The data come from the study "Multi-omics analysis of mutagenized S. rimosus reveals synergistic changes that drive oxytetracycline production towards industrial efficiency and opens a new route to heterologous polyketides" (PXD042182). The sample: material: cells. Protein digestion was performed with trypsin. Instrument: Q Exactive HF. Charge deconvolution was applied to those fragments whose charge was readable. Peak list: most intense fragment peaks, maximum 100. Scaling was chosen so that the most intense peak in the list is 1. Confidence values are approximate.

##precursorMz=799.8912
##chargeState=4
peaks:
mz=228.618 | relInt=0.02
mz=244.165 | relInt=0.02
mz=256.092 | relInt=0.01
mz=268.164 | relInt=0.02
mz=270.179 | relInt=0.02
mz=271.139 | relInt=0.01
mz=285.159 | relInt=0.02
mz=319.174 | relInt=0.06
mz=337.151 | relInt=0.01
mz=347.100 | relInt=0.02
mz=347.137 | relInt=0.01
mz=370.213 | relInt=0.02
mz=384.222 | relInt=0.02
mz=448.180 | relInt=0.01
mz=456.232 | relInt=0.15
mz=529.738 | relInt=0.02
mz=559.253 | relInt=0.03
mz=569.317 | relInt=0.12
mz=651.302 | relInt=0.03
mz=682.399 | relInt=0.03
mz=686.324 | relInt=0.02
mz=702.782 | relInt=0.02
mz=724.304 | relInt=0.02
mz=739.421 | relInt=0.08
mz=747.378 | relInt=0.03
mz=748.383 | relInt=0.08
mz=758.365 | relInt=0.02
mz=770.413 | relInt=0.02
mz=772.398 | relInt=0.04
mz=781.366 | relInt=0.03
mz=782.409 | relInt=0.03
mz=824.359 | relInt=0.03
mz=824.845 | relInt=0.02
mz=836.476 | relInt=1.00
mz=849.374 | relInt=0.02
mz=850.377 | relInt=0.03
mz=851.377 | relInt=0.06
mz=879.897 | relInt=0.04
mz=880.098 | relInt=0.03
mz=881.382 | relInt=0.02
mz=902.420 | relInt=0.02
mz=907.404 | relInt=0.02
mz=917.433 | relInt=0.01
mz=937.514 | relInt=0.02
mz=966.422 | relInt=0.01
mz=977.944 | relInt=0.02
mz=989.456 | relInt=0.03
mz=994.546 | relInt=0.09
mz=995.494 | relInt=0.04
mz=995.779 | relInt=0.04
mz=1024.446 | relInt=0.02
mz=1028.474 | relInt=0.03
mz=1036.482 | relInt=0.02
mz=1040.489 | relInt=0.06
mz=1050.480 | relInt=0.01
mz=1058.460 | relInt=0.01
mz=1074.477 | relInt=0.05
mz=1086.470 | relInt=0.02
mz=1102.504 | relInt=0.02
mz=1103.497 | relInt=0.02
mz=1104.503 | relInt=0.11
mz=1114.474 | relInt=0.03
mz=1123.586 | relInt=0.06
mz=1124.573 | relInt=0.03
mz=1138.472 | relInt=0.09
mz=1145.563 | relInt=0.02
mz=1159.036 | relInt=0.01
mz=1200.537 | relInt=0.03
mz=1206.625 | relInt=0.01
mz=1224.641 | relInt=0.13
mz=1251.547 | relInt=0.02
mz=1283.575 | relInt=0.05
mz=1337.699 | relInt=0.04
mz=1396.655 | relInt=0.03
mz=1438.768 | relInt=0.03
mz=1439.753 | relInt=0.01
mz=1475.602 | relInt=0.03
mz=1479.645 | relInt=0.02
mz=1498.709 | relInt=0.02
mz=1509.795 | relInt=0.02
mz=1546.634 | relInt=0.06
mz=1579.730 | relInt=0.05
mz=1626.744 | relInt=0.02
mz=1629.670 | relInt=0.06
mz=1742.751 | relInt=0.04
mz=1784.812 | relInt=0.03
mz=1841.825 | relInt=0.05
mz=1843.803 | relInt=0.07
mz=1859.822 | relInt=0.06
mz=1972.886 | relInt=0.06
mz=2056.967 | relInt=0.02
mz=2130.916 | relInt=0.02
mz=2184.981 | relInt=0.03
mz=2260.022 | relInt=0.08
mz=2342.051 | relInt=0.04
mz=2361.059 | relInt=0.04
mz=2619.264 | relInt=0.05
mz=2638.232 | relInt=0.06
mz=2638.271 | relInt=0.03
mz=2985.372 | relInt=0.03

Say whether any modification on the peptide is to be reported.
Yes. Present: carbamidomethylation on C4.

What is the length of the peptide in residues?
A total of 32 residues.

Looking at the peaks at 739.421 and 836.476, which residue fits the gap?
Observed 97.055, residue mass 97.053, matched to proline (P).

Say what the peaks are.
y3	319.174
y4	456.232
y4++	228.618
y5	569.317
y5++	285.159
y6	682.399
y7	739.421
y7++	370.213
y8	836.476
y9	937.514
y10	994.546
y11	1123.586
y12	1224.641
y13	1337.699
y14	1438.768
y15	1509.795
y23++	1145.563
y27	2638.271
y27+++	880.098
y31+++	1028.474
b3	270.179
b5	559.253
b9	907.404
b15	1479.645
b18++	879.897
b19	1859.822
b20	1972.886
b23	2260.022
b24	2361.059
y12-H2O	1206.625
y16-NH3++	782.409
b19-H2O	1841.825
b20-H2O++	977.944
b22-H2O	2184.981
int(PGI)	268.164
int(GC[+57.0215]E)	347.100

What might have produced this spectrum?
LVGC[+57.0215]EPGGHGVETGEHAATLTEGTPGILHGSR - near certain

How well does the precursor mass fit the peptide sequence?
Theory gives m/z 799.8915; the error is then -0.3 ppm.

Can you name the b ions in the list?
b3, b5, b9, b15, b18, b19, b20, b23 and b24.

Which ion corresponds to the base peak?
It is y8 at m/z 836.476: the last 8 residues (PGILHGSR), charge 1+.